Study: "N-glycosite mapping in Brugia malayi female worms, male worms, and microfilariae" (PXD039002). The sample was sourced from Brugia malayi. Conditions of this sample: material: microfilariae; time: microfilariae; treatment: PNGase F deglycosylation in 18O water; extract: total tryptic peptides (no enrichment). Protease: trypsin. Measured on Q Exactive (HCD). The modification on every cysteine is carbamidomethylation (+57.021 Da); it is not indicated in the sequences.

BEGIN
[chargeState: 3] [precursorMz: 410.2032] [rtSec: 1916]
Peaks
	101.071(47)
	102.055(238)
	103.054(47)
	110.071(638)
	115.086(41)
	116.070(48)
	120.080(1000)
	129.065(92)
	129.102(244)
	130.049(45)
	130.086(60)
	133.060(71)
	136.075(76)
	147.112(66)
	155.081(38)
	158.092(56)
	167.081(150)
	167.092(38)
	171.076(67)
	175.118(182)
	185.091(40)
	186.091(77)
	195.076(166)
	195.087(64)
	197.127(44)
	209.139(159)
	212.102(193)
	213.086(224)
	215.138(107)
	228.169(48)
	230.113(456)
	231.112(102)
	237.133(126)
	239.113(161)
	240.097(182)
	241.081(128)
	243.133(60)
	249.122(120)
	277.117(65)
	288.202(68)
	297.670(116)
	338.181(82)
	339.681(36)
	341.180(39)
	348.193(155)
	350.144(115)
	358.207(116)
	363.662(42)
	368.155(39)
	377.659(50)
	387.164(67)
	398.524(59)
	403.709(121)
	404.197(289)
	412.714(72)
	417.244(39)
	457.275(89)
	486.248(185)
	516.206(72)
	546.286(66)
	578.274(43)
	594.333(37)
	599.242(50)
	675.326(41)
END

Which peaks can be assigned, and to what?
133.060	y1
230.113	y2
358.207	y3
457.275	y4
594.333	y5
297.670	y5++
348.193	y6++
412.714	y7++
486.248	y8++
212.102	y2-H2O
213.086	y2-NH3
341.180	y3-NH3
339.681	y6-NH3++
403.709	y7-H2O++
240.097	b2-H2O
241.081	b2-NH3
387.164	b3-H2O
516.206	b4-H2O
377.659	b6-H2O++
101.071	a1
404.197	precursor-H2O+++
209.139	internal HV-CO
228.169	internal VK
237.133	internal HV
239.113	internal TH
249.122	internal EF-CO
277.117	internal EF
338.181	internal THV
350.144	internal ETH-H2O
368.155	internal ETH
102.055	immonium E
110.071	immonium H
120.080	immonium F

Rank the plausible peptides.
{"QEFETHVKPN": 0.99}

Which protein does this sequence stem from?
Receptor expression-enhancing protein (Bma-yop-1, A0A0I9N7K9), residues 176 to 185.